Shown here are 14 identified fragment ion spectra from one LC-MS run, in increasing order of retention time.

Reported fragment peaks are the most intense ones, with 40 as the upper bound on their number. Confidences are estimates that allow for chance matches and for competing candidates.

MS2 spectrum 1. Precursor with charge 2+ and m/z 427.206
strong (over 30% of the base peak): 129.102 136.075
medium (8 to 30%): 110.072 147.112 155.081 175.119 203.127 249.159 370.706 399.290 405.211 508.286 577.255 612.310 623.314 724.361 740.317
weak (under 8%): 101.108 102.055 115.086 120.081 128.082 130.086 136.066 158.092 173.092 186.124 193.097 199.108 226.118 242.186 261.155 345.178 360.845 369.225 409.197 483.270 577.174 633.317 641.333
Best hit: IYGDGSNK
P(correct): 0.99
Interpreted peaks: y1-H2O+ = 129.102, imm Y = 136.075, y6+ = 577.255, a2+ = 249.159, y7+ = 740.317, y1+ = 147.112, y4+ = 405.211, y1-NH3+ = 130.086, y2+ = 261.155, imm K = 101.108

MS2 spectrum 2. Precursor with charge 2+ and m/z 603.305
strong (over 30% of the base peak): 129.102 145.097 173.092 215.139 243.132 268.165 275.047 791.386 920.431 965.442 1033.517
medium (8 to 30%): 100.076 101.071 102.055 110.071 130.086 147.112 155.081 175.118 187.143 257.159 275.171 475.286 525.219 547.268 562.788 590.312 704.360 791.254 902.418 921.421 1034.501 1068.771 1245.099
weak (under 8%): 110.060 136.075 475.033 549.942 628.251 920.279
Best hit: ATLESNDSLQK
P(correct): 0.99
Interpreted peaks: y7+ = 791.386, y1-H2O+ = 129.102, y8+ = 920.431, b3-H2O+ = 268.165, TL internal = 215.139, y9+ = 1033.517, b2+ = 173.092, a2+ = 145.097, LE internal = 243.132, TL-CO internal = 187.143, y2+ = 275.171, y1+ = 147.112, y4+ = 475.286, y6+ = 704.360, y5+ = 590.312, y8-H2O+ = 902.418, imm Q = 101.071, y1-NH3+ = 130.086, y2-H2O+ = 257.159, imm E = 102.055, b2-H2O+ = 155.081

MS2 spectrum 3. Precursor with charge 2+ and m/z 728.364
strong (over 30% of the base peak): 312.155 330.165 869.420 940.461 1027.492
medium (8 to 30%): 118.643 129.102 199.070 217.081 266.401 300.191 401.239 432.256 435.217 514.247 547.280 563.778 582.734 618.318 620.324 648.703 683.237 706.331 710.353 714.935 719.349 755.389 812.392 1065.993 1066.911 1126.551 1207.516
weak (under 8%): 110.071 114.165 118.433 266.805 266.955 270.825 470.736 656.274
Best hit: ESLVSAGGHADSGLR
P(correct): 0.99
Interpreted peaks: y11+ = 1027.492, y9+ = 869.420, b3-H2O+ = 312.155, y10+ = 940.461, b3+ = 330.165, parent-H2O++ = 719.349, y4+ = 432.256, y11++ = 514.247, y12+ = 1126.551, y12++ = 563.778, y8+ = 812.392, b2-H2O+ = 199.070, b2+ = 217.081, y9++ = 435.217, y6+ = 618.318, y7+ = 755.389, y13++ = 620.324, SLV internal = 300.191, y5+ = 547.280, imm H = 110.071, y10++ = 470.736

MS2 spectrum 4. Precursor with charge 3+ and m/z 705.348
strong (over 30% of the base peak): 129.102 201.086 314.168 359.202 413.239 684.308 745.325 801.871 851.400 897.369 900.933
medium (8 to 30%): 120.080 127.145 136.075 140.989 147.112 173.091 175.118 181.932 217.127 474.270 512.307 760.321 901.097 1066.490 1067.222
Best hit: AEIVVIANGNHVHDNGDPSR
P(correct): 0.90
Interpreted peaks: y3+ = 359.202, y15++ = 801.871, y16++ = 851.400, b2+ = 201.086, y14++ = 745.325, b3+ = 314.168, y17++ = 900.933, b4+ = 413.239, y8+ = 897.369, y1+ = 175.118, b5+ = 512.307, y7+ = 760.321, a2+ = 173.091

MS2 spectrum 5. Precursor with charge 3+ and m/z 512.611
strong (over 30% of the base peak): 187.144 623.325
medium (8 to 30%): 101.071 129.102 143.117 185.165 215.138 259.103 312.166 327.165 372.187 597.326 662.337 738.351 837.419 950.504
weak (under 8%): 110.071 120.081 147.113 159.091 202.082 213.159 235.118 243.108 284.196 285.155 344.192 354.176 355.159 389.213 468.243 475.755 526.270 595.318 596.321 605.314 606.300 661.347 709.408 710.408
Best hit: TLSNGLLVDPHNQK
P(correct): 0.99
Interpreted peaks: a2+ = 187.144, y5+ = 623.325, y5++ = 312.166, b2+ = 215.138, SNG internal = 259.103, y8+ = 950.504, y7+ = 837.419, LV-CO internal = 185.165, y6+ = 738.351, y3-NH3+ = 372.187, imm Q = 101.071, y1-H2O+ = 129.102, y4+ = 526.270, y3+ = 389.213, SN internal = 202.082, y1+ = 147.113, NQ internal = 243.108, NGL internal = 285.155, y8++ = 475.755, y12++ = 661.347, imm H = 110.071, y5-NH3+ = 606.300, GLL internal = 284.196, LV internal = 213.159, PH internal = 235.118

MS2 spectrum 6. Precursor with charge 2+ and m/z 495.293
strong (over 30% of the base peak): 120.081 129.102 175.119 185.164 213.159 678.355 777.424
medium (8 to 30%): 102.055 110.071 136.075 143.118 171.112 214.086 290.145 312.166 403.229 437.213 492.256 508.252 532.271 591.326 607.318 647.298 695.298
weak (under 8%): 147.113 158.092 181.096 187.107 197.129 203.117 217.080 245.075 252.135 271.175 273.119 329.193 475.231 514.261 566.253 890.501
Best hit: VIVSVYGPR
P(correct): 0.99
Interpreted peaks: y7+ = 777.424, a2+ = 185.164, y6+ = 678.355, b2+ = 213.159, y1+ = 175.119, y4+ = 492.256, imm Y = 136.075, y5+ = 591.326, y3-NH3+ = 312.166, y3+ = 329.193, y8+ = 890.501, y1-NH3+ = 158.092, y4-NH3+ = 475.231, VS internal = 187.107

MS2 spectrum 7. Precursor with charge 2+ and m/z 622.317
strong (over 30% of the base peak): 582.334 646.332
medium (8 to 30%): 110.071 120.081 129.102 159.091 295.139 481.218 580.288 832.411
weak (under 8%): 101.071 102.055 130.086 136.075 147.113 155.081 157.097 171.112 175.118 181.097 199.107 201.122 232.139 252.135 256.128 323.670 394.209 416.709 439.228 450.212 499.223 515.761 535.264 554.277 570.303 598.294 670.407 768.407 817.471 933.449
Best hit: VGGPTWPVAM[Oxidation]GR
P(correct): 0.99
Interpreted peaks: y6+ = 646.332, y6-CH4SO+ = 582.334, a2+ = 129.102, y7+ = 832.411, b6-H2O+ = 580.288, imm W = 159.091, y1+ = 175.118, y10-H2O++ = 535.264, a6+ = 570.303, y4+ = 450.212, b5-H2O+ = 394.209, GPT internal = 256.128, VA internal = 171.112, y6++ = 323.670, y9++ = 515.761, b6+ = 598.294, b2+ = 157.097, y2+ = 232.139, PT internal = 199.107, y8+ = 933.449, GP internal = 155.081, PT-H2O internal = 181.097, y7++ = 416.709

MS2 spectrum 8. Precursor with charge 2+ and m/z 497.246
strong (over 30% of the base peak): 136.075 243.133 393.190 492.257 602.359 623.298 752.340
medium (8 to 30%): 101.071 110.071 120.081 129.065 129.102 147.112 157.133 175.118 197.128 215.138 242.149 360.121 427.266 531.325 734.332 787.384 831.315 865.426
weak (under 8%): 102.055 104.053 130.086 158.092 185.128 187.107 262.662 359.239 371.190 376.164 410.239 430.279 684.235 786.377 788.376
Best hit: GALEMVSMR
P(correct): 0.99
Interpreted peaks: y5+ = 623.298, y6+ = 752.340, y4+ = 492.257, y3+ = 393.190, LE internal = 243.133, b3+ = 242.149, y1+ = 175.118, LE-CO internal = 215.138, y7+ = 865.426, a2+ = 101.071, b2+ = 129.065, y6-H2O+ = 734.332, AL-CO internal = 157.133, b4+ = 371.190, y3-NH3+ = 376.164, AL internal = 185.128, VS internal = 187.107, y1-NH3+ = 158.092, imm E = 102.055, imm M = 104.053

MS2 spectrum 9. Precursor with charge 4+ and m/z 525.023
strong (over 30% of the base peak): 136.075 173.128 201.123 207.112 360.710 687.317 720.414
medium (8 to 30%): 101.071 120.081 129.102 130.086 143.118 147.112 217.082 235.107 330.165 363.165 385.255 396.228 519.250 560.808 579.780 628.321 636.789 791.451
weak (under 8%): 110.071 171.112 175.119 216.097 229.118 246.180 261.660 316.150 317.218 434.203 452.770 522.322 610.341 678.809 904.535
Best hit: AYQAASNTAVTDLAPTHPIR
P(correct): 0.99
Interpreted peaks: VT-CO internal = 173.128, y6+ = 720.414, a2+ = 207.112, y6++ = 360.710, imm Y = 136.075, VT internal = 201.123, y3+ = 385.255, y7+ = 791.451, y7++ = 396.228, y10++ = 560.808, TDL internal = 330.165, imm Q = 101.071, b2+ = 235.107, TD internal = 217.082, b3+ = 363.165, AV-CO internal = 143.118, NT internal = 216.097, DL internal = 229.118, y11++ = 610.341, y8+ = 904.535, VTD internal = 316.150, AV internal = 171.112, y4++ = 261.660, imm H = 110.071, y1+ = 175.119, y8++ = 452.770, b4+ = 434.203

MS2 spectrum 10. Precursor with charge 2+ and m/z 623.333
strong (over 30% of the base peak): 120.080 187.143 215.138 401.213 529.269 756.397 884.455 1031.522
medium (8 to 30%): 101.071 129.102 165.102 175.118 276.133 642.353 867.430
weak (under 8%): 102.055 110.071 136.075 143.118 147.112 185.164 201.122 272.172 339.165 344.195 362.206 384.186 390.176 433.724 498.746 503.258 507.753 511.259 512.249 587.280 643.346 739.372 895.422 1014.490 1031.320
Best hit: TLFQNIQPER
P(correct): 0.99
Interpreted peaks: a2+ = 187.143, imm F = 120.080, y6+ = 756.397, y8+ = 1031.522, y3+ = 401.213, b2+ = 215.138, y7+ = 884.455, y4+ = 529.269, FQ internal = 276.133, y1+ = 175.118, y5+ = 642.353, imm Q = 101.071, y7-NH3+ = 867.430, y7-H2O++ = 433.724, y3-NH3+ = 384.186, b3+ = 362.206, FQN internal = 390.176, y4-H2O+ = 511.259, y4-NH3+ = 512.249, y8-NH3++ = 507.753, imm E = 102.055, LFQN internal = 503.258, y6-NH3+ = 739.372, b5-NH3+ = 587.280, y8-NH3+ = 1014.490, b3-H2O+ = 344.195

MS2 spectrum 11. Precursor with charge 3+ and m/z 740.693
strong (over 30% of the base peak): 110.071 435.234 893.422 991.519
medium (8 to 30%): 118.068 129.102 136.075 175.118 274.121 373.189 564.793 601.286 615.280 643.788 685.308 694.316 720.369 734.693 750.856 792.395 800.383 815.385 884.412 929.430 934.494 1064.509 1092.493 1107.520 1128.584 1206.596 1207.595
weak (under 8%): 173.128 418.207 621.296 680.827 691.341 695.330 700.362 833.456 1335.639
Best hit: RDESIVDNYHGTLVADPYR
P(correct): 0.99
Interpreted peaks: y3+ = 435.234, imm H = 110.071, b16++ = 893.422, y9+ = 991.519, b9+ = 1092.493, b12++ = 694.316, imm Y = 136.075, y1+ = 175.118, b8+ = 929.430, b7+ = 815.385, parent-H2O+++ = 734.693, b10++ = 615.280, b5+ = 601.286, b13++ = 750.856, b11++ = 643.788, y10++ = 564.793, b12-H2O++ = 685.308, y6+ = 720.369, a3+ = 373.189, y8+ = 934.494, b16-H2O++ = 884.412, b14++ = 800.383, y10+ = 1128.584, y7+ = 833.456, y5+ = 621.296, b6+ = 700.362, y3-NH3+ = 418.207

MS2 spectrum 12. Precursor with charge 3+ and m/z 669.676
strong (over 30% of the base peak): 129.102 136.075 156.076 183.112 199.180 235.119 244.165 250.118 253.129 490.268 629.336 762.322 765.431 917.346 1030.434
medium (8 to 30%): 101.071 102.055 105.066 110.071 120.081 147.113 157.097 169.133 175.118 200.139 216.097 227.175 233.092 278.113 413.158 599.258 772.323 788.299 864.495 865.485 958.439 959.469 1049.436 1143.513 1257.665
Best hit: REEEDEELIVFKPM[Oxidation]VK
P(correct): 0.90
Interpreted peaks: y1-H2O+ = 129.102, b7+ = 917.346, b8+ = 1030.434, y6+ = 765.431, y4+ = 490.268, y7+ = 864.495, imm E = 102.055, imm F = 120.081, b9+ = 1143.513, y1+ = 147.113, b6+ = 788.299

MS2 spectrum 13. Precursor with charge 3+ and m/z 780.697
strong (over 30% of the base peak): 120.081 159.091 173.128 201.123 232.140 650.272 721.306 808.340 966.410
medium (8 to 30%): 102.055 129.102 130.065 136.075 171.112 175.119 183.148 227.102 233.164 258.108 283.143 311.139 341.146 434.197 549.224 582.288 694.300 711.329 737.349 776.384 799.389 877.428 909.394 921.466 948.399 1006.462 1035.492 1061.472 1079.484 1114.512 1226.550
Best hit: SIEGANNLWEFIGTSATDSDGR
P(correct): 0.99
Interpreted peaks: imm F = 120.081, y10+ = 966.410, a2+ = 173.128, y6+ = 650.272, b2+ = 201.123, y7+ = 721.306, y2+ = 232.140, y8+ = 808.340, imm W = 159.091, y10-H2O+ = 948.399, y4+ = 434.197, imm E = 102.055, y5+ = 549.224, y9+ = 909.394, b10+ = 1114.512, EGA internal = 258.108, IG internal = 171.112, b8+ = 799.389, y11-H2O+ = 1061.472, y11+ = 1079.484, y12+ = 1226.550, y1+ = 175.119

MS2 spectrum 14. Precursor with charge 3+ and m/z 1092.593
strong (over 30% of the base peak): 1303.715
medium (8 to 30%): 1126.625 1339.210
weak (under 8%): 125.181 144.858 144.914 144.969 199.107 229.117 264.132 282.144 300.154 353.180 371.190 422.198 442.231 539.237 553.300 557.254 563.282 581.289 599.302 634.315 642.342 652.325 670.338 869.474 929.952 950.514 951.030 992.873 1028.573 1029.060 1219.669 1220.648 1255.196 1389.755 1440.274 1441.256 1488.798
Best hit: LDAPTTAPAWPVGVSGPRPPTTLPFPVPPSPR
P(correct): 0.90
Interpreted peaks: y25++ = 1303.715, y22++ = 1126.625, y26++ = 1339.210, b7+ = 670.338, y27++ = 1389.755, y23++ = 1219.669, APTT internal = 371.190, y28++ = 1440.274, b3+ = 300.154, b3-H2O+ = 282.144, y29+++ = 992.873, b7-H2O+ = 652.325, b6-H2O+ = 581.289, b6+ = 599.302, b2+ = 229.117, PT internal = 199.107, y24++ = 1255.196, y5+ = 553.300, y29++ = 1488.798, y18++ = 950.514, y20++ = 1028.573, a7+ = 642.342

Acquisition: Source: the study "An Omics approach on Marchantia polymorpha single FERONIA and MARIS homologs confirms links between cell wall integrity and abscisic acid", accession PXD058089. The origin of the sample is Marchantia polymorpha. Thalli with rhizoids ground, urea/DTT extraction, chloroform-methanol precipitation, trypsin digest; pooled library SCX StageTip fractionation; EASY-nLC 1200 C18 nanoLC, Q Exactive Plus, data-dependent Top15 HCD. The sample: run type: fraction series; material: thallus with rhizoids; pooled conditions: Tak-1, Tak-2, Mpfer-1, Mpmri-1; extract: strong cation exchange fractionation; fraction: SCX fraction 8. The proteins had been digested by trypsin. Fragment spectra were generated by HCD and measured on Q Exactive Plus.